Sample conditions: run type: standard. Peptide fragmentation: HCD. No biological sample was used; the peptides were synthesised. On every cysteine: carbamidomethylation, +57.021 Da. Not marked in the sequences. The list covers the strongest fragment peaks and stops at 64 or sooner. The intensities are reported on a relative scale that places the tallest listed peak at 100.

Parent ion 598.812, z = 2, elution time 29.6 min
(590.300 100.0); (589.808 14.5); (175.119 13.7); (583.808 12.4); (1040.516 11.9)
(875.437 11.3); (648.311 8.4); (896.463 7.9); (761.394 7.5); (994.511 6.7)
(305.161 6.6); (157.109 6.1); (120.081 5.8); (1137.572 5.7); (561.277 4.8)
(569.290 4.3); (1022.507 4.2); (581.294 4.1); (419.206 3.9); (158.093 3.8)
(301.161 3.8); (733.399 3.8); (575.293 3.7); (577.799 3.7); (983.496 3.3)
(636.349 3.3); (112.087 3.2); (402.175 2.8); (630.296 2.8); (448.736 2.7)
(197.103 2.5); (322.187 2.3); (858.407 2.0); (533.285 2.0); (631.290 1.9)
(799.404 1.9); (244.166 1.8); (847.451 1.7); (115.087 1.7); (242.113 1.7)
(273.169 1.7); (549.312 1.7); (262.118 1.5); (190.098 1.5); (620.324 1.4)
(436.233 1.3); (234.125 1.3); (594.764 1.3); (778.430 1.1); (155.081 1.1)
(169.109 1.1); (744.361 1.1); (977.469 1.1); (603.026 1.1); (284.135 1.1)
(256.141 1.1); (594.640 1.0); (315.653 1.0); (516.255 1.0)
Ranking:
1) RGSPYSLNFR - high
Monoisotopic mass: 1195.6098 Da
Bond coverage: 9 of 9
Precursor neutral mass: 1195.609 Da
Residues the ladder does not order: none
Fragment matches: 175.119 = y(1), 322.187 = y(2), 436.233 = y(3), 549.312 = y(4), 636.349 = y(5), 799.404 = y(6), 896.463 = y(7), 448.736 = y(7)^2, 983.496 = y(8), 1040.516 = y(9), 301.161 = b(3), 561.277 = b(5), 648.311 = b(6), 761.394 = b(7), 875.437 = b(8), 1022.507 = b(9), 157.109 = y(1)-18, 158.093 = y(1)-17, 305.161 = y(2)-17, 419.206 = y(3)-17, 197.103 = b(2)-17, 284.135 = b(3)-17, 630.296 = b(6)-18, 631.290 = b(6)-17, 315.653 = b(6)-18^2, 744.361 = b(7)-17, 858.407 = b(8)-17, 273.169 = a(3), 533.285 = a(5), 733.399 = a(7), 994.511 = a(9), 589.808 = parent-18^2, 590.300 = parent-17^2, 234.125 = internal NF-28, 242.113 = internal GSP, 262.118 = internal NF, 112.087 = immonium R-17, 120.081 = immonium F